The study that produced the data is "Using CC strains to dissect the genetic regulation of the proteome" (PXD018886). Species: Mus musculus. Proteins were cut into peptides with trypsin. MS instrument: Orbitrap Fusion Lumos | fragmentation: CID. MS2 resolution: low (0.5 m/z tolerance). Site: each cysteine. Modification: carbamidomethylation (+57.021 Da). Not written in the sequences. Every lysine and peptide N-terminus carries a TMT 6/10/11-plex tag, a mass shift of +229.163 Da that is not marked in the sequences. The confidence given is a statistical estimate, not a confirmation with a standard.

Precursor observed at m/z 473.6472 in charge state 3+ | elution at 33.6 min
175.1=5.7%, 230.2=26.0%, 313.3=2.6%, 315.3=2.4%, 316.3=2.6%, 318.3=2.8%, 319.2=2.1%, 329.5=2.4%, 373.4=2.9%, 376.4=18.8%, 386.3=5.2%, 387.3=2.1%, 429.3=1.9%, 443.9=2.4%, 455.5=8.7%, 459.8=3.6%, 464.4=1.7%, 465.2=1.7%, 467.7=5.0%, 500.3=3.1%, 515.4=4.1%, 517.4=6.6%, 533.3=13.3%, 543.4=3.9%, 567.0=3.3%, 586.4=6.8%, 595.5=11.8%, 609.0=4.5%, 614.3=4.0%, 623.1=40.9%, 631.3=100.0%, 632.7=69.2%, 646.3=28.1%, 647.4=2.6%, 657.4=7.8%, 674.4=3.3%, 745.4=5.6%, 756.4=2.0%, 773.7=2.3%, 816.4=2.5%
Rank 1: GVFIVAAKR, 99%
Formula: C61[13C]8H117N15[15N]2O14; Theoretical neutral mass: 1417.9175 Da; Error: +1.6 ppm; Explained intensity: 32%; Protein's organism: Mus musculus; Residues whose order the peaks leave open: A7-K8
Fragment annotation:
mz,ion
175.1,y1+
373.4,b5++
386.3,b2+
443.9,y6++
517.4,y7++
533.3,b3+
567.0,y8++
586.4,y3-NH3+
623.1,b8++
646.3,b4+
647.4,b4+ iso1
657.4,y4-NH3+
674.4,y4+
745.4,b5+
816.4,b6+